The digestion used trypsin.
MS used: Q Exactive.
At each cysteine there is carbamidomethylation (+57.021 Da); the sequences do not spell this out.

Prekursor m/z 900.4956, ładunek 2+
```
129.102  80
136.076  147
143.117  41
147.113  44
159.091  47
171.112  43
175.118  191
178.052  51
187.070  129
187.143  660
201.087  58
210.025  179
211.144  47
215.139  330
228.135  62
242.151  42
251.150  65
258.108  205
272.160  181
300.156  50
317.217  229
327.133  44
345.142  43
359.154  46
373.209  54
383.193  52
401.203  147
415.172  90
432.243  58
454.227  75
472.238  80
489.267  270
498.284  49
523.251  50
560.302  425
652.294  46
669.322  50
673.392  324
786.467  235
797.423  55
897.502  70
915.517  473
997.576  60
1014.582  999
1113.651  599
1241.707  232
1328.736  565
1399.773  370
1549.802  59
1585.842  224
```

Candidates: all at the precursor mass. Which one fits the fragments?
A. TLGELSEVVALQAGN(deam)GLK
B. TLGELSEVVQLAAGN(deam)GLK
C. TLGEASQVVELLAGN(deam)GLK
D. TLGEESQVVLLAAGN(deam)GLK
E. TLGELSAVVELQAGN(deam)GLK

C: TLGEASQVVELLAGN(deam)GLK.

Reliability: 0.99
Assignments: {"y(10)+": 1014.582, "a(2)+": 187.143, "y(11)+": 1113.651, "y(13)+": 1328.736, "y(9)+": 915.517, "y(6)+": 560.302, "y(14)+": 1399.773, "b(2)+": 215.139, "y(7)+": 673.392, "y(5)+": 489.267, "y(8)+": 786.467, "y(12)+": 1241.707, "y(3)+": 317.217, "y(16)+": 1585.842, "internal-GEA": 258.108, "b(3)+": 272.160, "b(4)+": 401.203, "internal-GE": 187.070, "b(5)+": 472.238, "y(1)-H2O+": 129.102, "b(5)-H2O+": 454.227, "y(9)-H2O+": 897.502, "internal-QV": 228.135, "y(4)+": 432.243, "internal-EA": 201.087, "a(4)+": 373.209, "b(4)-H2O+": 383.193, "b(7)-H2O+": 669.322, "internal-LGE": 300.156, "y(1)+": 147.113, "internal-GEAS": 345.142, "internal-LG": 171.112, "internal-LAG": 242.151, "internal-LG-CO": 143.117}